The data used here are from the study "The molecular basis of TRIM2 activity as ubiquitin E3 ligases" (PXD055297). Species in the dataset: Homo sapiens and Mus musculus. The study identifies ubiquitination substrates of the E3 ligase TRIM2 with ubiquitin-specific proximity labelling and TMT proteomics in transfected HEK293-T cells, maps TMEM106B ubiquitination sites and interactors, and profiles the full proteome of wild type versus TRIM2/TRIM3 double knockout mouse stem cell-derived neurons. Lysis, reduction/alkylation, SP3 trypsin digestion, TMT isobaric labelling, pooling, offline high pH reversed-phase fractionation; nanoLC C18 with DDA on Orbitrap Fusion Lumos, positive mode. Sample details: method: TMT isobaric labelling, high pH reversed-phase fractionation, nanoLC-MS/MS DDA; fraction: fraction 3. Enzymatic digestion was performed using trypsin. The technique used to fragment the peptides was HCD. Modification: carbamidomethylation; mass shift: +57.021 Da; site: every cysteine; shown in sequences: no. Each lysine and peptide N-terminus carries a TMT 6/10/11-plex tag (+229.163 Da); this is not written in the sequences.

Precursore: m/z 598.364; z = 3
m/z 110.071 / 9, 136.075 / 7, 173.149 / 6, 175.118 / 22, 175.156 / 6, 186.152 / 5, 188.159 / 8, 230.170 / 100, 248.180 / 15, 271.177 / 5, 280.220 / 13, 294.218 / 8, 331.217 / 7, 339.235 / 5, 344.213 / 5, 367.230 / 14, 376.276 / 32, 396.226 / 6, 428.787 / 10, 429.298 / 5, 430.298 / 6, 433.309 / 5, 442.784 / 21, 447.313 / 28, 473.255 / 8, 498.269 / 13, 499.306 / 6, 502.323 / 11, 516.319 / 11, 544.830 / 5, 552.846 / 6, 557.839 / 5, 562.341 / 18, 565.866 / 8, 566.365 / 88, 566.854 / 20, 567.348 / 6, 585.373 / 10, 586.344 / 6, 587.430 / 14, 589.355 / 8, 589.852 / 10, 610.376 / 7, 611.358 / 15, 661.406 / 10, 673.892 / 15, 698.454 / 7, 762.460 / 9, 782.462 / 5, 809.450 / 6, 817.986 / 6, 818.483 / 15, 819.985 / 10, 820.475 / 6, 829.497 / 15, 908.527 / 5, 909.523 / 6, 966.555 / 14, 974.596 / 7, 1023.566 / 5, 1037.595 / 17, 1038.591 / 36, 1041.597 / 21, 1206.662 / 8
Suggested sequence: KPAEFTVDAK (99%)
Calculated mass: 1792.0703 Da | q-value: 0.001 | Termini: one end was not made by the enzyme | Order not shown by the fragments: P2-E4
Annotated peaks:
mz,ion
230.170,whole tag
294.218,b1^2
376.276,y1
442.784,b4^2
447.313,y2
516.319,b5^2
557.839,b6-18^2
562.341,y3
587.430,b1
661.406,y4
673.892,b8^2
762.460,y5
909.523,y6
1206.662,y9